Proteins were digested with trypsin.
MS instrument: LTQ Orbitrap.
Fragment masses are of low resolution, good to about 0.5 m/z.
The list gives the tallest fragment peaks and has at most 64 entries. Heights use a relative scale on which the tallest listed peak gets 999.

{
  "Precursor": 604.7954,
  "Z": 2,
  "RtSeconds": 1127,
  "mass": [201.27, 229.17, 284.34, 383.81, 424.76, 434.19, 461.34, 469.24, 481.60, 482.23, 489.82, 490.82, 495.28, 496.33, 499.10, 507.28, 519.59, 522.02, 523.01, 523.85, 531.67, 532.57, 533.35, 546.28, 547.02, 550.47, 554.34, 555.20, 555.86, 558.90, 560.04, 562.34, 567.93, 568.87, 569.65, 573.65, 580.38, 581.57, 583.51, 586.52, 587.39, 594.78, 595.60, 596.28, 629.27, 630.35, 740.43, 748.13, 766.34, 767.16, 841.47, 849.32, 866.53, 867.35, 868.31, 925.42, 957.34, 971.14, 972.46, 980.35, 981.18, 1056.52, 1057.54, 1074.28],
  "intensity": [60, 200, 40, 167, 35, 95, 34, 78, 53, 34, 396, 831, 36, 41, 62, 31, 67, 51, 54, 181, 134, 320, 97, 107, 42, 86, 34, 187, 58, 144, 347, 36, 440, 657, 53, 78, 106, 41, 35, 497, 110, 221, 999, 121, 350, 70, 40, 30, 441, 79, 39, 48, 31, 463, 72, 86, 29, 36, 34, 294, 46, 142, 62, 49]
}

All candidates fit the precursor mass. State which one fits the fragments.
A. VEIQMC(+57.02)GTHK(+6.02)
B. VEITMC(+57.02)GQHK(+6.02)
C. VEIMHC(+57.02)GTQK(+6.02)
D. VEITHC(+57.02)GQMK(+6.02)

Answer: D
How many b and y ions match? 7 for A, 9 for B, 7 for C and 15 for D.

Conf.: near certain, 99%
Interpreted peaks:
229.17 b2
284.34 y2
383.81 y6++
434.19 y7++
469.24 y4
490.82 y8++
546.28 y9-H2O++
555.20 y9++
562.34 b5-H2O
580.38 b5
581.57 b5 isotope
595.60 parent-H2O++
629.27 y5
630.35 y5 isotope
740.43 b6
766.34 y6
767.16 y6 isotope
849.32 y7-H2O
867.35 y7
868.31 y7 isotope
925.42 b8
980.35 y8
981.18 y8 isotope
1056.52 b9
1057.54 b9 isotope